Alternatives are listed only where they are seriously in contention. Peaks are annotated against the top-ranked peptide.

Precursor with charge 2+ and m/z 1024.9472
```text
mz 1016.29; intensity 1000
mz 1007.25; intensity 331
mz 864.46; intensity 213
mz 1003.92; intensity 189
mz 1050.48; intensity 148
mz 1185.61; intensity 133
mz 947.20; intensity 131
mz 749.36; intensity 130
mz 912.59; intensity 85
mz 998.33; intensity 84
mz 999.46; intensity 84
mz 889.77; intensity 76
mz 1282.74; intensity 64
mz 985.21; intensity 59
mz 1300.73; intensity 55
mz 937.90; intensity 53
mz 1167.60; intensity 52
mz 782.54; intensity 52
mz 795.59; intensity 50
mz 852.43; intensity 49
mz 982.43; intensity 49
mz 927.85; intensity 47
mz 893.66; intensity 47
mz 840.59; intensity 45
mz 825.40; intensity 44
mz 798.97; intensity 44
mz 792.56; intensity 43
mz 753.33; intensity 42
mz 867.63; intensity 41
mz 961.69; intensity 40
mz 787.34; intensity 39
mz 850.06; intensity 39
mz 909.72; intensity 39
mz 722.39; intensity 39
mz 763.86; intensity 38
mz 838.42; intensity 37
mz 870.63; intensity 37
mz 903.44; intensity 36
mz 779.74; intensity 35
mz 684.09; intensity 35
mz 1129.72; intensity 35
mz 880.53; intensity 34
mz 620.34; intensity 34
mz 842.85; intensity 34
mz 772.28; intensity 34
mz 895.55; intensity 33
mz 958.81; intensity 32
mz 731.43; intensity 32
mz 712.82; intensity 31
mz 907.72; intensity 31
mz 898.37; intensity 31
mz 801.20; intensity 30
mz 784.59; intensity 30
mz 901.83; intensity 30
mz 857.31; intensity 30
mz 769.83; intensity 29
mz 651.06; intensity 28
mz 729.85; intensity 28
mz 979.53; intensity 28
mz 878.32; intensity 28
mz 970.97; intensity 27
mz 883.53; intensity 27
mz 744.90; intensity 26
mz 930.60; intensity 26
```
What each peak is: 620.34 (y(6)+) | 749.36 (y(7)+ +E) | 864.46 (y(8)+ +D) | 979.53 (y(9)+ +D) | 1050.48 (y(10)+ +A) | 947.20 (y(19)++) | 999.46 (b(10)+) | 1185.61 (b(12)+ +AD) | 1300.73 (b(13)+ +D) | 731.43 (y(7)-H2O+) | 753.33 (b(7)-NH3+) | 1167.60 (b(12)-H2O+) | 1016.29 (precursor-H2O++)
Best match: RAEREAGGGDADDEATEGSR
P(correct): 90%
Formula: C77H125N29O37
Monoisotopic mass: 2047.8791 Da
Mass error: +0.4 ppm
Cleavages seen: 6 of 19
Residues whose order the peaks leave open: A2-D10, A15-R20

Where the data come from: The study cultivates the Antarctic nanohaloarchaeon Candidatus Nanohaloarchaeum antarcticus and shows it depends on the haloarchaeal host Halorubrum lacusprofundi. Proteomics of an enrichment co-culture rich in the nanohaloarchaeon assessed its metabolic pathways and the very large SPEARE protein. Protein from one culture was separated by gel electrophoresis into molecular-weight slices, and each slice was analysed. Digestion was done with trypsin. For these measurements the instrument was Orbitrap Fusion Lumos. Fragments were measured at unit resolution, so match them within 0.5 m/z.